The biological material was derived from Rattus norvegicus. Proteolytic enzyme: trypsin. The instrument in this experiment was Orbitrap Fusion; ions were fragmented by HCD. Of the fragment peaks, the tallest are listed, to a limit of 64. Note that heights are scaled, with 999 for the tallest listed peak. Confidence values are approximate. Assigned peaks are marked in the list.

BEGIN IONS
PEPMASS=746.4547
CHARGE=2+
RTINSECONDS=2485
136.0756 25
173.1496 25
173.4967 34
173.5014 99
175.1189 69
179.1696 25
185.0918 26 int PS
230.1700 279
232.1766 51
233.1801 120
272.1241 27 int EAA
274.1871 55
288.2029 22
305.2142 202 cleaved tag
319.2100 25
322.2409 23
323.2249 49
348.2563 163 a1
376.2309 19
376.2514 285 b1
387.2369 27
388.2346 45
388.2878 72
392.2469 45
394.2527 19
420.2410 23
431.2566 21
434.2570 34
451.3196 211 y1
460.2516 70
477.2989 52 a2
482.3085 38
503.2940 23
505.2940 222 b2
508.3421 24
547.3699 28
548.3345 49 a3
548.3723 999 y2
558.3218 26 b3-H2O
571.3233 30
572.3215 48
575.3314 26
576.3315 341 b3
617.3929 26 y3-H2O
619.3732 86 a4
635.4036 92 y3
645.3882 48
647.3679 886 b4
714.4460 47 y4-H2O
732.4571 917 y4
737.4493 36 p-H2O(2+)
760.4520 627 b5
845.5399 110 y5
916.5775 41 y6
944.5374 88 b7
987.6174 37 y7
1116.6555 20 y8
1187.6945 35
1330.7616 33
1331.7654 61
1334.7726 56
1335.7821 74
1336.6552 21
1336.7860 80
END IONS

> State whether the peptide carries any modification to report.
Yes, specifically a TMTpro tag on the N-terminus and a TMTpro tag on K9.

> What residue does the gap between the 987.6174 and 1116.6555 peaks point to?
The two peaks differ by 129.0381; this matches glutamate (E), residue mass 129.0426.

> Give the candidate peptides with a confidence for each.
[TMTpro]-AEAALPSPK[TMTpro], 99%

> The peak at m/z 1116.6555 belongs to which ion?
m/z 1116.6555 is due to y8, that is, the last 8 residues (EAALPSPK), charge 1+.

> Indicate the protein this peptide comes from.
AHNAK nucleoprotein (Ahnak, A0ABK0LFP9), residues 4906 to 4914.

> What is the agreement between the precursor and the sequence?
By calculation the m/z is 746.4550, which means an error of -0.4 ppm.

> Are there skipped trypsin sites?
There are none.